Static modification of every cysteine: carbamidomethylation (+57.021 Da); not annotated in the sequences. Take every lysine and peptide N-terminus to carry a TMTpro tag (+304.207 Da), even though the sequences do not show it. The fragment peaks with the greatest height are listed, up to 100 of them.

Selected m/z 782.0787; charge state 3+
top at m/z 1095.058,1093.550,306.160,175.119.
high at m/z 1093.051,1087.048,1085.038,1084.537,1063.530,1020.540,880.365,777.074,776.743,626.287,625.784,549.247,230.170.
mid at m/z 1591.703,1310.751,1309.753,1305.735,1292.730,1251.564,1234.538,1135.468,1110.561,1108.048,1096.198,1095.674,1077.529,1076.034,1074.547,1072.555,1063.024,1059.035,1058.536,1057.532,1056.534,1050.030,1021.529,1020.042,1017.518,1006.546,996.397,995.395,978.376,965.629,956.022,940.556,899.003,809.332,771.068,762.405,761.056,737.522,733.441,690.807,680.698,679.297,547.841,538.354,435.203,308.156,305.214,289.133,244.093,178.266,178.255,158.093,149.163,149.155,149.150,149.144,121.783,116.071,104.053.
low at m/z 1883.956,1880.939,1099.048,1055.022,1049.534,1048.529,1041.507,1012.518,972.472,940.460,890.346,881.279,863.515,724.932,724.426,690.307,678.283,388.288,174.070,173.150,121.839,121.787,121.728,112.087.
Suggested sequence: KVEEVRDAMENEMR
Confidence: 99%
Modifications: only the fixed ones | Protein match: MICOS complex subunit Mic60 (Immt, Q8CAQ8) | Location: 466-479 | Protein's organism: Mus musculus | Order not fixed by the main ion series: V2-E3, V5-R6
Identified fragments: 104.05: Imm-M, 112.09: Imm-R-NH3, 158.09: y1-NH3, 175.12: y1, 289.13: y2-NH3, 305.21: whole tag, 306.16: y2, 435.20: y3, 547.84: b4++, 549.25: y4, 625.78: y10++, 626.29: y10++ 13C, 678.28: y5, 690.31: y11++, 724.43: b7-NH3++, 724.93: b7-NH3++ 13C, 737.52: b1, 809.33: y6, 880.37: y7, 965.63: b3, 978.38: y8-NH3, 995.40: y8, 996.40: y8 13C, 1020.04: b12++

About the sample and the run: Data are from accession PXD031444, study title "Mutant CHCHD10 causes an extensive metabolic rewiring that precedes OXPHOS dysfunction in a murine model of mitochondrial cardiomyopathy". Derived from Mus musculus. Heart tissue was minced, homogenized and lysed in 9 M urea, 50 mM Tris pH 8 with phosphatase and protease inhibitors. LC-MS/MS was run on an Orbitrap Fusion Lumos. Experimental condition: material: heart. Proteins were subjected to digestion with trypsin. Precursors were fragmented using HCD; instrument: Orbitrap Fusion Lumos.